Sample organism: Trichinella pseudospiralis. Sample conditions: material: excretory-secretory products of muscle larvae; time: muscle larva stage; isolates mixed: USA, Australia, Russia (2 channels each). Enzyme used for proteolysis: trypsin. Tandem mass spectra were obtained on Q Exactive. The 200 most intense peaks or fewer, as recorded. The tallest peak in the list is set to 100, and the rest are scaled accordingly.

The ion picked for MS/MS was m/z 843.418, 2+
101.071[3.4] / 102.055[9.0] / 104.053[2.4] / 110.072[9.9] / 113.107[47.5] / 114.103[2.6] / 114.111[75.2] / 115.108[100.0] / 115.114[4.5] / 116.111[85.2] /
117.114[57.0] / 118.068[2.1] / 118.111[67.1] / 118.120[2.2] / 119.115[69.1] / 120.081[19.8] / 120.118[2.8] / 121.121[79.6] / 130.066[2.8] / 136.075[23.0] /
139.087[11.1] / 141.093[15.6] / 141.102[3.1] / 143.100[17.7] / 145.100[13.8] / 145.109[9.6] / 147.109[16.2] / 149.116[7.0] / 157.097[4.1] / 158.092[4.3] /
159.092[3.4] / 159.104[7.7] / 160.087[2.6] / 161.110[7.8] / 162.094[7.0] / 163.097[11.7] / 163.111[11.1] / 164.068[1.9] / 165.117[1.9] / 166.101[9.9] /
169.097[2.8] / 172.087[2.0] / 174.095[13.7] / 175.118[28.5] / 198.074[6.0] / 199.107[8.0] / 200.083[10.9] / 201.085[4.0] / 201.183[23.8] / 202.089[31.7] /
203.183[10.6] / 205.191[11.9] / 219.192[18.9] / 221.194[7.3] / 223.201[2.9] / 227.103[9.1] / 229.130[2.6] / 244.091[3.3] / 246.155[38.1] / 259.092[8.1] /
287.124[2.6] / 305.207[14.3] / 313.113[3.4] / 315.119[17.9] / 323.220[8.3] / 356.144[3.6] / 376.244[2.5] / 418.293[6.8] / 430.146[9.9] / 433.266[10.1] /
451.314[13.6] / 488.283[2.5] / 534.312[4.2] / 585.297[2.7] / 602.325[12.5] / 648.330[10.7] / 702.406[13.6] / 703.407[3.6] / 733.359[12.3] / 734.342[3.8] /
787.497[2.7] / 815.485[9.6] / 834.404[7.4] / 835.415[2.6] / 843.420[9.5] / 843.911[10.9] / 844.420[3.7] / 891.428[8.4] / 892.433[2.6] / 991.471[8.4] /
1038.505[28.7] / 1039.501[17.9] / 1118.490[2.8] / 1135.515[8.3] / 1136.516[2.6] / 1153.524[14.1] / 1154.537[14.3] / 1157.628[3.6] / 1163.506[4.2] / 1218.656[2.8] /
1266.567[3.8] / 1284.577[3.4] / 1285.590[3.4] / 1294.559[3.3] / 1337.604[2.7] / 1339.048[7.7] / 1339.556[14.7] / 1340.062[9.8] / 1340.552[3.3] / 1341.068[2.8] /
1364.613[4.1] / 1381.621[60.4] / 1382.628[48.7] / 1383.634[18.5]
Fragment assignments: 115.108 -> tag reporter, 116.111 -> tag reporter, 121.121 -> tag reporter, 114.111 -> tag reporter, 119.115 -> tag reporter, 118.111 -> tag reporter, 117.114 -> tag reporter, 113.107 -> tag reporter, 246.155 -> y2, 1038.505 -> y9, 175.118 -> y1, 1039.501 -> y9 iso1, 1153.524 -> y10, 602.325 -> y5, 733.359 -> y6, 648.330 -> b3, 843.420 -> precursor++, 102.055 -> immonium E, 891.428 -> y8, 1135.515 -> y10-H2O, 834.404 -> y7, 115.114 -> tag reporter, 158.092 -> y1-NH3, 1266.567 -> y11-H2O, 1285.590 -> y11 iso1, 1284.577 -> y11, 120.118 -> tag reporter, 585.297 -> y5-NH3, 229.130 -> y2-NH3, 114.103 -> tag reporter, 1136.516 -> y10-H2O iso1, 892.433 -> y8 iso1, 488.283 -> y4, 104.053 -> immonium M, 118.120 -> tag reporter
Putative peptide: [+304.2054]-PMDFGTMNLEAR
Probability: 0.99
Calculated mass: 1684.8220 Da; Backbone bonds with an ion: 10 of 11; Protein: Transthyretin-like protein 46 (ttr-46, A0A0V1FSB9); Species: Trichinella pseudospiralis; Order not shown by the fragments: L9-E10